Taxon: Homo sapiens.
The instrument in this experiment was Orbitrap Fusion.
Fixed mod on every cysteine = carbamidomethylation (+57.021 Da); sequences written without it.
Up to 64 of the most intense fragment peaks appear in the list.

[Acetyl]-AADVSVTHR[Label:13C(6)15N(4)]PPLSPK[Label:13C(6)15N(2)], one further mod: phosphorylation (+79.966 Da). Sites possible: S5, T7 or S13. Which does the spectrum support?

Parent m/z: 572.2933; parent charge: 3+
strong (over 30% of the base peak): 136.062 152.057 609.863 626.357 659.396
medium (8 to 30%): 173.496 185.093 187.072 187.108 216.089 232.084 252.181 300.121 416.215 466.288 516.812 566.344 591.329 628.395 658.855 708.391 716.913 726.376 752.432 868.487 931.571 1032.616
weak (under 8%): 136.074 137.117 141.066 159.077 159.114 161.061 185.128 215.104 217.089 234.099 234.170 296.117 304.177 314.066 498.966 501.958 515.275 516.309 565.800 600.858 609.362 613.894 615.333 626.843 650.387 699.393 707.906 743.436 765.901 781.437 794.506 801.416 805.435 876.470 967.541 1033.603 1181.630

Site: S13. Peptide: [Acetyl]-AADVSVTHR[Label:13C(6)15N(4)]PPLS[Phospho]PK[Label:13C(6)15N(2)]. There is a fit between y8++ at 515.275 and y6+ at 726.376 and S13, and none between y8++ at 515.275 and y6+ at 726.376 and T7. Placement on S13 fits y9++ at 565.800, y10++ at 615.333 and y6+ at 726.376; placement on S5 does not.

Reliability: 0.99
Annotated peaks: 137.12 [y1-H2O+]; 159.08 [internal-AD-CO]; 159.11 [internal-VS-CO]; 185.09 [b2+]; 187.07 [internal-AD]; 187.11 [internal-VS]; 215.10 [internal-DV]; 234.17 [y2-H2O+]; 252.18 [y2+]; 300.12 [b3+]; 304.18 [internal-HR[Label:13C(6)15N(4)]]; 466.29 [y8-H3PO4++]; 515.28 [y8++]; 516.81 [y9-H3PO4++]; 565.80 [y9++]; 566.34 [y10-H3PO4++]; 609.86 [y11-H3PO4++]; 615.33 [y10++]; 628.40 [y6-H3PO4+]; 658.86 [y11++]; 659.40 [y12-H3PO4++]; 708.39 [y12++]; 716.91 [y13-H3PO4++]; 726.38 [y6+]; 752.43 [y14-H3PO4++]; 765.90 [y13++]; 794.51 [y7-H3PO4+]; 801.42 [y14++]; 931.57 [y8-H3PO4+]; 1032.62 [y9-H3PO4+]; 1033.60 [y9-H3PO4+ isotope]